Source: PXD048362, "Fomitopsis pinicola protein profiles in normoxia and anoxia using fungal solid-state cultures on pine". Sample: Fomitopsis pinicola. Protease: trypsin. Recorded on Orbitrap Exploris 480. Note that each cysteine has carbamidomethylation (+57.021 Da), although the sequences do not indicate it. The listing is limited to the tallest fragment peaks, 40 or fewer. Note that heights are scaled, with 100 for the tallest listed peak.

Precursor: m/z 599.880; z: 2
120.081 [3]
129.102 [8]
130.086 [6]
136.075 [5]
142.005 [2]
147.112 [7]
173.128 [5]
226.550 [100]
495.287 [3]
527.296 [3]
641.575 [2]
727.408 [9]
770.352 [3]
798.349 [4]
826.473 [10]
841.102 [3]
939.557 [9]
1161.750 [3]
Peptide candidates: {"RLAADSIVLLK": "99%"}
Share of listed intensity explained: 28%
Fragment annotation:
m/z 129.102: y1-18
m/z 130.086: y1-17
m/z 147.112: y1
m/z 527.296: b5
m/z 727.408: b7
m/z 826.473: b8
m/z 939.557: b9